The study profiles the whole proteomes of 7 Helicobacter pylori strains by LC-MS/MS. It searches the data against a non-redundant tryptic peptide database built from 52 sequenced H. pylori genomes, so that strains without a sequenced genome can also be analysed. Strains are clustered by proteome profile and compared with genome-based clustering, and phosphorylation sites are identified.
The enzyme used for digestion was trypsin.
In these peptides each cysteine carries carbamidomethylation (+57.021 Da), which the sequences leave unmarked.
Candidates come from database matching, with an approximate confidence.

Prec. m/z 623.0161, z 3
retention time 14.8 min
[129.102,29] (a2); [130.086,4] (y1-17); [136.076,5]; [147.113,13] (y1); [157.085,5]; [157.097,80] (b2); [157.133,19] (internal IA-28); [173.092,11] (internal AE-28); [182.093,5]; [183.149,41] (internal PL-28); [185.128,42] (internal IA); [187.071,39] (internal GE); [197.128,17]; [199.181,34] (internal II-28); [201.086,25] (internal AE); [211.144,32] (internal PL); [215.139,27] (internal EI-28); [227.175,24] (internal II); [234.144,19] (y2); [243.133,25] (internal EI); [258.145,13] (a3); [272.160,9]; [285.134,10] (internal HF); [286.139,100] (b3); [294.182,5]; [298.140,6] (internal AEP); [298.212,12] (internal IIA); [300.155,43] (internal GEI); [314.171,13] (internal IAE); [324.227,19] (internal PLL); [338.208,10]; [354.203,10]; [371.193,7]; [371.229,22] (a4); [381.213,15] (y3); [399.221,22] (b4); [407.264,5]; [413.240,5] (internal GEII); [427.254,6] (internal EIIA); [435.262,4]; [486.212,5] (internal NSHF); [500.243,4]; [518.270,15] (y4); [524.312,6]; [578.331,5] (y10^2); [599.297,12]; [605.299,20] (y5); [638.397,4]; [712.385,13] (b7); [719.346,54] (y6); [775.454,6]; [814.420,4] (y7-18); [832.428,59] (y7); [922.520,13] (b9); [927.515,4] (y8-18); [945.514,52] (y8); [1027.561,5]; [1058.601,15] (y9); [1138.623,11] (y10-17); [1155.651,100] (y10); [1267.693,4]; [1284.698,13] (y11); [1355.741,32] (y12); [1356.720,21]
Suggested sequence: VGEIIAEPLLLNSHFSK
Estimated confidence: 99%
Not ruled out: nothing close
Modifications: none | Elemental formula: C86H139N21O25 | Calculated mass: 1866.0251 Da | Matched intensity: 89% | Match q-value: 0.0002 | Precursor neutral mass: 1866.026 Da | Stretches of unproven order: V1-G2